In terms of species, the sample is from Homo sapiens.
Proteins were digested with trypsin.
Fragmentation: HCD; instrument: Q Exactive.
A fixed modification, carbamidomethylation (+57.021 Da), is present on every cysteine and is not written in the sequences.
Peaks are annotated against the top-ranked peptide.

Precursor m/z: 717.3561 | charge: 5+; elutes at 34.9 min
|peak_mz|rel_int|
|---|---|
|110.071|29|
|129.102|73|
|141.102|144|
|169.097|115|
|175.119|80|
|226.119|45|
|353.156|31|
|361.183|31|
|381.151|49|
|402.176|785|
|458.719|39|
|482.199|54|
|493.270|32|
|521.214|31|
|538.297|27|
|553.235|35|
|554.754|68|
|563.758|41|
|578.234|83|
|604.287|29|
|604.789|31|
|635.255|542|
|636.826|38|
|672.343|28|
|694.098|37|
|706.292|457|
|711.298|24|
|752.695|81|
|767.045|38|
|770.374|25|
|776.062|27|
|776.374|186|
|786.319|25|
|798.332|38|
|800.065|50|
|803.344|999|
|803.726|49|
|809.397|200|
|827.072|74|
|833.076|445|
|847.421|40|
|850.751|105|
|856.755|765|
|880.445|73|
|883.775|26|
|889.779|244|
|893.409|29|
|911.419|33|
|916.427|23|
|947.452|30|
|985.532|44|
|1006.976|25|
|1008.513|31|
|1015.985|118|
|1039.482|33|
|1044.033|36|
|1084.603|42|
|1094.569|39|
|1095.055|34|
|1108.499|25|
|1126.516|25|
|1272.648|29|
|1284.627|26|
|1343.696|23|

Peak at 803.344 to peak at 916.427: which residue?
Spacing 113.083 -> leucine or isoleucine (L/I), residue mass 113.084.

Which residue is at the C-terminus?
It is arginine (R).

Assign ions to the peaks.
175.119	y1 +R
361.183	y3 +GE
521.214	y4 +C
578.234	y5 +G
635.255	y6 +G
706.292	y7 +A
803.344	y8 +P
402.176	y8 2+
916.427	y9 +L
458.719	y9 2+
1272.648	y26 2+
381.151	b4
482.199	b5 +T
553.235	b6 +A
711.298	b8 +SA
798.332	b9 +S
911.419	b10 +L
1039.482	b11 +Q
1126.516	b12 +S
563.758	b12 2+
947.452	b20 2+
1015.985	b21 2+ +H
752.695	b23 3+ +PQ
776.374	b24 3+ +A
809.397	b25 3+ +V
833.076	b26 3+ +A
1284.627	b27 2+ +A
856.755	b27 3+
889.779	b28 3+ +V
786.319	y8-NH3
893.409	b10-H2O
1108.499	b12-H2O
554.754	b12-H2O 2+
604.287	b13-H2O 2+
1006.976	b21-H2O 2+
353.156	a4
141.102	internal-PA-CO
169.097	internal-PA
226.119	internal-PQ
538.297	internal-PQAVAA
110.071	immonium H
604.789	b13-H2O 2+ isotope

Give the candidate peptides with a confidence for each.
1. GADHTASASLQSVAGTEPGRHPQAVAAVLPAGGCGER 0.99

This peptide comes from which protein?
D-ribitol-5-phosphate cytidylyltransferase (CRPPA, A4D126), residues 23 to 59.

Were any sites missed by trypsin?
1 missed: after R20.

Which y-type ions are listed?
y1, y3, y4, y5, y6, y7, y8, y9 and y26.